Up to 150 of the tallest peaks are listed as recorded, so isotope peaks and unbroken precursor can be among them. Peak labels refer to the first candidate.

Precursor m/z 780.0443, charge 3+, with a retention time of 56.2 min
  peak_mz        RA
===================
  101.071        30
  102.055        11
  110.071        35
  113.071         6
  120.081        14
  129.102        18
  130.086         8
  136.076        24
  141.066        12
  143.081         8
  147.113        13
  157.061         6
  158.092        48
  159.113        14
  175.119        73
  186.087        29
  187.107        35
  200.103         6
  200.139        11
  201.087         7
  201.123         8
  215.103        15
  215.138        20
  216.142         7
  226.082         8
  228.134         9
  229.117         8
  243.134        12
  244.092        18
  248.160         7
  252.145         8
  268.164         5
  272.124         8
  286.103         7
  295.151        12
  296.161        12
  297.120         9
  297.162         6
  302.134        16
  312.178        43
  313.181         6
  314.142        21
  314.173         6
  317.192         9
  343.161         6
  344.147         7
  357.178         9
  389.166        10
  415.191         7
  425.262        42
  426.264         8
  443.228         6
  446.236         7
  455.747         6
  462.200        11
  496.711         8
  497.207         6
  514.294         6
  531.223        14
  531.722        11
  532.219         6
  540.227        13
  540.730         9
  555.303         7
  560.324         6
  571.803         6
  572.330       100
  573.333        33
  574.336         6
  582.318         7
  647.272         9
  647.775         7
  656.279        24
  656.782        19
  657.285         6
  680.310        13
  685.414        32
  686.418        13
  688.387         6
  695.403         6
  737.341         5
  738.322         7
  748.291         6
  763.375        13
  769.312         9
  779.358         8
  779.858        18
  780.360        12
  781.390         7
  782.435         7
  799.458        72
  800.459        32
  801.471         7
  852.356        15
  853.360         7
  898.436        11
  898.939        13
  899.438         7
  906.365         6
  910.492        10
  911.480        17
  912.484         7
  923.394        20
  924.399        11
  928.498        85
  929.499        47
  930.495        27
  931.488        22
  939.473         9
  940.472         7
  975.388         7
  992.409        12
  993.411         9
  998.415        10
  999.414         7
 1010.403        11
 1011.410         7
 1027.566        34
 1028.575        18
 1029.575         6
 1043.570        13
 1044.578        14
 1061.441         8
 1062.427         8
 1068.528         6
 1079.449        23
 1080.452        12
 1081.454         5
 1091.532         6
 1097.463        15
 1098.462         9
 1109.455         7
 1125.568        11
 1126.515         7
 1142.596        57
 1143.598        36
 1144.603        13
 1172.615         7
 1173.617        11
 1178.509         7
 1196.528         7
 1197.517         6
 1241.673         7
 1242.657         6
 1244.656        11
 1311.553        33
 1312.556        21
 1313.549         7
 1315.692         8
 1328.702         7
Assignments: 175.119 = y1 | 312.178 = y2 | 425.262 = y3 | 572.330 = y4 | 685.414 = y5 | 799.458 = y6 | 928.498 = y7 | 1027.566 = y8 | 1142.596 = y9 | 571.803 = y9²⁺ | 1241.673 = y10 | 1328.702 = y11 | 898.436 = y16²⁺ | 186.087 = b2 | 314.142 = b3 | 415.191 = b4 | 680.310 = b6 | 852.356 = b8 | 923.394 = b9 | 462.200 = b9²⁺ | 1097.463 = b11 | 1196.528 = b12 | 1311.553 = b13 | 656.279 = b13²⁺ | 295.151 = y2-NH3 | 555.303 = y4-NH3 | 782.435 = y6-NH3 | 910.492 = y7-H2O | 911.480 = y7-NH3 | 455.747 = y7-H2O²⁺ | 1125.568 = y9-NH3 | 297.120 = b3-NH3 | 906.365 = b9-NH3 | 992.409 = b10-H2O | 496.711 = b10-H2O²⁺ | 1079.449 = b11-H2O | 540.227 = b11-H2O²⁺ | 1178.509 = b12-H2O | 647.272 = b13-H2O²⁺ | 158.092 = a2 | 159.113 = internal SV-CO | 187.107 = internal SV | 200.103 = internal AQ | 200.139 = internal NI-CO | 201.123 = internal VE-CO | 215.103 = internal VD | 226.082 = internal EN-H2O | 228.134 = internal NI | 229.117 = internal VE | 244.092 = internal EN | 302.134 = internal SVD | 314.173 = internal VDV | 343.161 = internal VEN | 344.147 = internal DVE | 357.178 = internal ENI | 389.166 = internal SSVD | 101.071 = Imm-Q | 102.055 = Imm-E | 110.071 = Imm-H | 120.081 = Imm-F | 313.181 = y2 iso1 | 426.264 = y3 iso1 | 540.730 = b11-H2O²⁺ iso1 | 573.333 = y4 iso1 | 574.336 = y4 iso2 | 647.775 = b13-H2O²⁺ iso1 | 656.782 = b13²⁺ iso1 | 657.285 = b13²⁺ iso2 | 686.418 = y5 iso1 | 800.459 = y6 iso1 | 853.360 = b8 iso1 | 898.939 = y16²⁺ iso1 | 899.438 = y16²⁺ iso2 | 912.484 = y7-NH3 iso1 | 924.399 = b9 iso1 | 929.499 = y7 iso1 | 930.495 = y7 iso2 | 993.411 = b10-H2O iso1 | 1028.575 = y8 iso1 | 1029.575 = y8 iso2 | 1080.452 = b11-H2O iso1 | 1081.454 = b11-H2O iso2 | 1098.462 = b11 iso1 | 1143.598 = y9 iso1 | 1144.603 = y9 iso2 | 1312.556 = b13 iso1 | 1313.549 = b13 iso2
Candidate peptides:
1) NAQTQHGDASSVDVENIFLHR: 0.99
Modifications: none | Molecular formula: C98H152N32O35 | Monoisotopic mass: 2337.1098 Da | Precursor error: +0.5 ppm | Intensity explained: 74% | Backbone bonds with an ion: 18 of 20 | Source protein: Pseudouridylate synthase RPUSD2 (RluA-2, Q9VKU8) | Protein positions: 9-29 | Organism: Drosophila melanogaster | Neutral mass: 2337.111 Da | Residues the ladder does not order: N1-A2, G7-D8

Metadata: Species: Drosophila melanogaster. enzyme=trypsin. The spectra come from Q Exactive, and fragmentation was by HCD.